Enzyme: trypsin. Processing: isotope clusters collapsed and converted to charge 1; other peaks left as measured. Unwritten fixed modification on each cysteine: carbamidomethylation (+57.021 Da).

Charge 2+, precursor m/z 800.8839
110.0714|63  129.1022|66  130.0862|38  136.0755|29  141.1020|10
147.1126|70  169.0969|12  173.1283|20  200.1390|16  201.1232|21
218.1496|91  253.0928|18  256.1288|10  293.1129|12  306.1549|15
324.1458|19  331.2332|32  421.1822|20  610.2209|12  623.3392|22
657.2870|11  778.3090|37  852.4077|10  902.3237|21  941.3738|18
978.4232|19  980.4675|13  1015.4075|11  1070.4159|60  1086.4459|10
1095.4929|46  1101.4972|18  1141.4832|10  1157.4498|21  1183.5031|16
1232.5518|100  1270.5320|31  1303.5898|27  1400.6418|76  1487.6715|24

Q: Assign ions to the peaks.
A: 110.0714: H immonium, 129.1022: y1-H2O, 130.0862: y1-NH3, 136.0755: Y immonium, 141.1020: int PA-CO, 147.1126: y1, 169.0969: int PA, 173.1283: a2, 200.1390: y2-H2O, 201.1232: b2, 218.1496: y2, 253.0928: int HD, 256.1288: int SPA, 293.1129: int YE, 306.1549: int PAH, 331.2332: y3, 421.1822: int PAHD, 623.3392: y5, 852.4077: y7, 978.4232: b9, 980.4675: y8, 1095.4929: y9, 1141.4832: b10, 1232.5518: y10, 1270.5320: b11, 1303.5898: y11, 1400.6418: y12, 1487.6715: y13

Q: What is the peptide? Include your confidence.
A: ISPAHDQNDYEIAK
Conf.: 99%
Lower-ranked matches: none in contention

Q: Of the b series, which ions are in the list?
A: b2, b9, b10 and b11.

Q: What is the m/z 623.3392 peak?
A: Assignment for m/z 623.3392: y5, i.e. the last 5 residues (YEIAK), charge 1+.

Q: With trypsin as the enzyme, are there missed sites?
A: There are none.

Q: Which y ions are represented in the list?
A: y1, y2, y3, y5, y7, y8, y9, y10, y11, y12 and y13.